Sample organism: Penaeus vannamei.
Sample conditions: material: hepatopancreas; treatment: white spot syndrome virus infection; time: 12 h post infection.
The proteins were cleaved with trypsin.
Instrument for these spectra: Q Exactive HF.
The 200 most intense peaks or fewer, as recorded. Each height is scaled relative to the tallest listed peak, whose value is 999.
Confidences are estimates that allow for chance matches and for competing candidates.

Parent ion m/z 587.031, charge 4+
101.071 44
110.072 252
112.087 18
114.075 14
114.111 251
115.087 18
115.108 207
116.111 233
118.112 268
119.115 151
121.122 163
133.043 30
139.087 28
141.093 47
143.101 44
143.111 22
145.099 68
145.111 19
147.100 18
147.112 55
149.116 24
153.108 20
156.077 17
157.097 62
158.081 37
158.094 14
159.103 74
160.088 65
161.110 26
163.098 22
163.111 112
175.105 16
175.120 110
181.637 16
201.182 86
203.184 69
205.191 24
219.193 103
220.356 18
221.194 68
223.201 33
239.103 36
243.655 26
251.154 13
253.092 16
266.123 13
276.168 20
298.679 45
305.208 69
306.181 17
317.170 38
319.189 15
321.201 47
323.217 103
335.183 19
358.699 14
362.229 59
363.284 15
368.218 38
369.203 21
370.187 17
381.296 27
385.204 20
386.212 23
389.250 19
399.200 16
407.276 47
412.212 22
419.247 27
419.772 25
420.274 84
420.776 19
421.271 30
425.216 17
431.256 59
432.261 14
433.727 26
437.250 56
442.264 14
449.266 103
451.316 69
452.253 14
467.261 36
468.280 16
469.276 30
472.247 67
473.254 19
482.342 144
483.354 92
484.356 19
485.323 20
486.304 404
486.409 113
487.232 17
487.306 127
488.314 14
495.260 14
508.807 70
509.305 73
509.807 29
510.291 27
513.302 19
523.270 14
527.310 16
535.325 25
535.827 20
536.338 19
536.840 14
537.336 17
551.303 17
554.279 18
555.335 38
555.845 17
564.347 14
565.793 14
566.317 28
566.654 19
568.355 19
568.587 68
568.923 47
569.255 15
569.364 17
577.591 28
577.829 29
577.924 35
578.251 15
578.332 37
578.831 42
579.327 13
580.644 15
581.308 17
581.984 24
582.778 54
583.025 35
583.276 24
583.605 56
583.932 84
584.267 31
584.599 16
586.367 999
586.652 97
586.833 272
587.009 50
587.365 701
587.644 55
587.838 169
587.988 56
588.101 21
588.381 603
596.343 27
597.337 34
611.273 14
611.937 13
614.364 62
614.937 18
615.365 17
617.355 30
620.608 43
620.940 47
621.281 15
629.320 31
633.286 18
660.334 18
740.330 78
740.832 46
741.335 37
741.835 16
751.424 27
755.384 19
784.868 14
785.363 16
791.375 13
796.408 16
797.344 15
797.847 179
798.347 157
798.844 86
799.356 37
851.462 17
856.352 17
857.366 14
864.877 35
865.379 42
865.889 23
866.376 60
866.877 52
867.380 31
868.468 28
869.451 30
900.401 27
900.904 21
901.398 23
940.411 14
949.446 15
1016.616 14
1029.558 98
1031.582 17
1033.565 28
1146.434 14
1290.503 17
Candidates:
1. (itraq8)-GSPAC(cam)SSRPC(cam)DDHQPLTR: confident, 99%
Mods: an iTRAQ 8-plex tag on the N-terminus, carbamidomethylation on C5 and carbamidomethylation on C10
Formula: C87[13C]7H153N32[15N]O33S2
Cleavages seen: 13 of 17
Protein match: Pacifastin light chain-like serine proteinase inhibitor (A0A0K2CT08)
Residues: 97-114
Protein's organism: Penaeus vannamei
Observed mass: 2344.095 Da
Order taken from the database: S6-R8, P9-D11
Identified fragments:
486.30  y4
118.11  reporter ion
110.07  imm(H)
114.11  reporter ion
116.11  reporter ion
115.11  reporter ion
797.85  b12^2
121.12  reporter ion
798.35  b12^2+i
119.12  reporter ion
487.31  y4+i
175.12  y1
449.27  b2
798.84  b12^2+2i
740.33  b11^2
614.36  y5
866.38  b13^2
431.26  b2-H2O
362.23  b1
582.78  prec-NH3^4
866.88  b13^2+i
620.94  b14^3+i
740.83  b11^2+i
298.68  y5-H2O^2
101.07  imm(Q)
620.61  b14^3
865.38  y14^2+i
741.34  b11^2+2i
577.92  b13^3
864.88  y14^2
583.03  prec-NH3^4+i
597.34  y5-NH3
867.38  b13^2+2i
469.28  y4-NH3
617.36  b4
133.04  imm(C(cam))
421.27  a2
900.40  y15^2
751.42  y6
596.34  y5-H2O
243.66  y4^2
433.73  y7^2
583.28  prec-NH3^4+2i
865.89  y14^2+2i
901.40  y15^2+2i
900.90  y15^2+i
276.17  y2
389.25  y3
554.28  b8^2
112.09  imm(R-NH3)
615.37  y5+i
425.22  y7-NH3^2
741.84  b11^2+3i
785.36  y13^2+i
784.87  y13^2
158.09  y1-NH3
940.41  y16-NH3^2
432.26  b2-H2O+i
488.31  y4+2i
611.27  y10-NH3^2